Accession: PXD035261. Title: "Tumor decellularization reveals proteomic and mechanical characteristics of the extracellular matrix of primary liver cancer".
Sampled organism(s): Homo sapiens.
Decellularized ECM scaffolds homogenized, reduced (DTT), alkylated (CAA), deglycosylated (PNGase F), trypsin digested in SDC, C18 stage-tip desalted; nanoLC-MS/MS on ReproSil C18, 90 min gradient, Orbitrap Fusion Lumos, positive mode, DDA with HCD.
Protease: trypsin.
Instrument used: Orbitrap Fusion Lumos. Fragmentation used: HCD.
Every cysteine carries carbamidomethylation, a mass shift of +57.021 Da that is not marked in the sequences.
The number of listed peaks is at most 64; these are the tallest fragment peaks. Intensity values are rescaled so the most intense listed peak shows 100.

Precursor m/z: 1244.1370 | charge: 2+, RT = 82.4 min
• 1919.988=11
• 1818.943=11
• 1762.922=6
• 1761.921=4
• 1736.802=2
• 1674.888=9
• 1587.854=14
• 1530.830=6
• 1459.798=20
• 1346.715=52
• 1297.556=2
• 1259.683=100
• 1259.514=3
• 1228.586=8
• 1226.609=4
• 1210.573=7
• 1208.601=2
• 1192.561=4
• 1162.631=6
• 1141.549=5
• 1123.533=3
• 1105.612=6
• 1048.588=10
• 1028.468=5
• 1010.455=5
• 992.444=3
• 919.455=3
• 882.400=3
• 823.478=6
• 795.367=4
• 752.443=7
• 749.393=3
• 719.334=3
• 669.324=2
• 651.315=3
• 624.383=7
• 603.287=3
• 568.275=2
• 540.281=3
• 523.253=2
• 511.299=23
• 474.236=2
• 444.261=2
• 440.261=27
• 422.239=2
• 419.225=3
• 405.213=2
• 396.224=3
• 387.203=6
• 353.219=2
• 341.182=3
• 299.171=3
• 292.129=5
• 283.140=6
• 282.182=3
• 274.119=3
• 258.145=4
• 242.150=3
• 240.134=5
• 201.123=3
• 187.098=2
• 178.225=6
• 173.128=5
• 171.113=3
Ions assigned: y4 (440.261) | y5 +A (511.299) | y6 +I (624.383) | y7 +Q (752.443) | y8 +A (823.478) | y10 +PQ (1048.588) | y11 +G (1105.612) | y12 +G (1162.631) | y13 +P (1259.683) | y14 +S (1346.715) | y15 +L (1459.798) | y16 +A (1530.830) | y17 +G (1587.854) | y18 +S (1674.888) | y19 +S (1761.921) | y20 +G (1818.943) | y21 +T (1919.988) | b3 +GFS (292.129) | b4 +L (405.213) | b5 +Y (568.275) | b6 +T (669.324) | b11 (1028.468) | b12 +L (1141.549) | b13 +S (1228.586) | b3-H2O (274.119) | b4-H2O (387.203) | b6-H2O (651.315) | b8-H2O (795.367) | b9-H2O (882.400) | b11-H2O (1010.455) | b12-H2O (1123.533) | b13-H2O (1210.573) | a5 (540.281) | int. SL-CO (173.128) | int. SL (201.123) | int. QI (242.150) | int. IAP (282.182) | int. GPQ (283.140) | y19 isotope (1762.922)
Matches:
* GFSLYTGSSGALSPGGPQAQIAPRPA, 99%
Modified residues: none | Molecular formula: C110H171N31O35 | Monoisotopic mass: 2486.2554 Da | Precursor error: +1.6 ppm | Explained intensity: 85% | Backbone bonds with an ion: 19 of 25 | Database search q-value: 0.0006 | Protein's organism: Homo sapiens | Peptide ends: one end was not made by the enzyme